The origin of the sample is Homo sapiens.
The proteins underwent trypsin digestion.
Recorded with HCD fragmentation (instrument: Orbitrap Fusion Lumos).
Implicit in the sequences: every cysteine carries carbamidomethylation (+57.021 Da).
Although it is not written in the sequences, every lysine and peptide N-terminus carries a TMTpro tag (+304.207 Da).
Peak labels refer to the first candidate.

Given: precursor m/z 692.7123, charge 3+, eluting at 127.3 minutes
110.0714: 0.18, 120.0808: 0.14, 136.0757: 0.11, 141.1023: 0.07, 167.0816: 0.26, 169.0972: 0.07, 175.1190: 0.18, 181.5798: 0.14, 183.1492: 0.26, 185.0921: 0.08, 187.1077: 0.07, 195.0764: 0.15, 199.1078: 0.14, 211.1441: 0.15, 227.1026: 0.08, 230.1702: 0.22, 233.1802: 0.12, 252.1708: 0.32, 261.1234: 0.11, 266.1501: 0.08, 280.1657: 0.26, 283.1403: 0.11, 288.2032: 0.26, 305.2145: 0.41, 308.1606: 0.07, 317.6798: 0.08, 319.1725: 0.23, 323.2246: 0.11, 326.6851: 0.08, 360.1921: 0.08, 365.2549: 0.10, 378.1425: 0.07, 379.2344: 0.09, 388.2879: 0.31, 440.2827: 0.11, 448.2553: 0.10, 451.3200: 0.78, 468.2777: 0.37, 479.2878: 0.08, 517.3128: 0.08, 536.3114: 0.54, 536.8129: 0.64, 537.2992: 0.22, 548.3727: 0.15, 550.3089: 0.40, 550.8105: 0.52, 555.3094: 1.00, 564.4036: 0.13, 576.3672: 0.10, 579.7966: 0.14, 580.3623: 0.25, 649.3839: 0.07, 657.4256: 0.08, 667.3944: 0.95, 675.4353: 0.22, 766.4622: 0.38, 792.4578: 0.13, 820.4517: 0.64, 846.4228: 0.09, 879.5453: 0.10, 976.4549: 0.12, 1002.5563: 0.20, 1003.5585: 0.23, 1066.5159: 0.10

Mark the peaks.
y1 +K (451.3200), y2 +E (580.3623), y3 +S (667.3944), y4 +V (766.4622), y5 +L (879.5453), b1 +Y (468.2777), b2 +S (555.3094), b5 +PPA (820.4517), y3-H2O (649.3839), b2-H2O (537.2992), b7-H3PO4 (1002.5563), a5 (792.4578), PPA internal (266.1501), IS[+79.9663]P internal (378.1425), PPAI internal (379.2344), immonium Y (136.0757), whole tag (305.2145), b7-H3PO4 M+1 (1003.5585)

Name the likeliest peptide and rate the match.
* YSPPAIS[+79.9663]PLVSEK, 99%

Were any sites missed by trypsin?
None.

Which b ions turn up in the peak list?
b1, b2 and b5.

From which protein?
Ubiquitin carboxyl-terminal hydrolase 10 (USP10, Q14694), residues 364 to 376.

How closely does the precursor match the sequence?
The calculated m/z comes out at 692.7140, for an error of -2.4 ppm.